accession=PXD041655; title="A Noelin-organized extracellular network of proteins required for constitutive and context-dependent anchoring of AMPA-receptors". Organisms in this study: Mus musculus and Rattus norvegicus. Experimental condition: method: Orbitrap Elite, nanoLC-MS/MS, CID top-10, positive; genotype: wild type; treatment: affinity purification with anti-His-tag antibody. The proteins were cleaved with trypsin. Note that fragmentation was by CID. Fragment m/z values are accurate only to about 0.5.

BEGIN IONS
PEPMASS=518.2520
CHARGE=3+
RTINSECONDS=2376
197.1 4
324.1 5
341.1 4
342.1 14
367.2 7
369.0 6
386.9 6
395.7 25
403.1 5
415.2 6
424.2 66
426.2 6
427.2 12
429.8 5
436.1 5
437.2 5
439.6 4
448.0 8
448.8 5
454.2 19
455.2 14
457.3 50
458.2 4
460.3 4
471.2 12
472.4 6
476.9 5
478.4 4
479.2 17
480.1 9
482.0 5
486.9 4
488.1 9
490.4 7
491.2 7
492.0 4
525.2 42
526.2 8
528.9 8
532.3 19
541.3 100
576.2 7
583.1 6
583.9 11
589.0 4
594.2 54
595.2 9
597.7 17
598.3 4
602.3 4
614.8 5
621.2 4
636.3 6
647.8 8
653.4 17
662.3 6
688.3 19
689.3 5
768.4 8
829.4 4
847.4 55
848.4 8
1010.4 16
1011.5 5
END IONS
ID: QTEIAYGT(-h2o)LDSGSTK [fair, 80%]
Measured neutral mass: 1551.734 Da
Fragment ions:
341.1 → b(3)-H2O
342.1 → b(3)-NH3
395.7 → y(8)²⁺
424.2 → y(9)²⁺
454.2 → b(4)-H2O
471.2 → b(9)-H2O²⁺
479.2 → y(5)
525.2 → b(5)-H2O
528.9 → b(10)-H2O²⁺
532.3 → y(11)-H2O²⁺
541.3 → y(11)²⁺
576.2 → y(6)-H2O
594.2 → y(6)
595.2 → y(6) 13C
597.7 → y(12)²⁺
653.4 → b(13)²⁺ or y(13)-H2O²⁺
662.3 → y(13)²⁺
688.3 → b(6)-H2O
847.4 → y(9)
848.4 → y(9) 13C
1010.4 → y(10)
1011.5 → y(10) 13C